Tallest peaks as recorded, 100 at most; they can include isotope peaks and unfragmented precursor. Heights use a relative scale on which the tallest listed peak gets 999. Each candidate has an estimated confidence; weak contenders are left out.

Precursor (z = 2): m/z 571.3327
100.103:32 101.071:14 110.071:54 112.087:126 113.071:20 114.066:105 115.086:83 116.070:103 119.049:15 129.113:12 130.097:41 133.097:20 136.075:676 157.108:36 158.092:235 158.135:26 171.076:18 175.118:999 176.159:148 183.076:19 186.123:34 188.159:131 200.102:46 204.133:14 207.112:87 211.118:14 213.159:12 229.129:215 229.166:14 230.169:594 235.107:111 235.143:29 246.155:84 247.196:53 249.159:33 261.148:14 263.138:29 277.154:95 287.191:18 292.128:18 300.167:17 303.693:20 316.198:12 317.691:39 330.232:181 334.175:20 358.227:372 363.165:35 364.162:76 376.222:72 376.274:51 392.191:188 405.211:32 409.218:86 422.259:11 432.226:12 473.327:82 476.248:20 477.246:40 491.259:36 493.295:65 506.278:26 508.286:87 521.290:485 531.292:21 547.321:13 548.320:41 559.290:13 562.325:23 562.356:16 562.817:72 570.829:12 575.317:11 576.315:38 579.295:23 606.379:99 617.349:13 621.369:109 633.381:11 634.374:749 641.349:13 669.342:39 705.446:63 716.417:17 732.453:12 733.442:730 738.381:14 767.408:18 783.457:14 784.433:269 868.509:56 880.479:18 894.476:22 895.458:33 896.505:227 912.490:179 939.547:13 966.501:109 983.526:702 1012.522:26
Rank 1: (tmt)-QYLVYAR
Confidence in the match: 0.99
Alternative assignments: none
Formula: C51[13C]4H85N12[15N]O13
Theoretical neutral mass: 1140.6494 Da
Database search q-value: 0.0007
Protein: DOMON domain-containing protein (NEMVEDRAFT_v1g203479, A7RX71)
Position in protein: 157-163
Taxon: Nematostella vectensis
Measured neutral mass: 1140.651 Da
Peak labels: 101.071 is imm Q; 112.087 is imm R-NH3; 129.113 is imm R; 136.075 is imm Y; 157.108 is y1-H2O; 158.092 is y1-NH3; 175.118 is y1; 207.112 is int(YA-CO); 213.159 is int(LV); 229.129 is y2-NH3; 230.169 is tag ion; 235.107 is int(YA); 235.143 is int(VY-CO); 246.155 is y2; 249.159 is int(YL-CO); 263.138 is int(VY); 277.154 is int(YL); 330.232 is a1; 334.175 is int(VYA); 358.227 is b1; 376.222 is int(YLV); 392.191 is y3-NH3; 409.218 is y3; 491.259 is y4-NH3; 493.295 is a2; 508.286 is y4; 521.290 is b2; 562.325 is prec-H2O++; 562.817 is prec-NH3++; 606.379 is a3; 617.349 is b3-NH3; 621.369 is y5; 634.374 is b3; 705.446 is a4; 716.417 is b4-NH3; 733.442 is b4; 767.408 is y6-NH3; 784.433 is y6; 868.509 is a5; 896.505 is b5

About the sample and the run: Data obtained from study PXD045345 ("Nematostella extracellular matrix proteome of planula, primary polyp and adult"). Organism of origin: Nematostella vectensis. The sample: material: decellularized mesoglea (extracellular matrix). The proteins were cleaved with trypsin. Run on Q Exactive.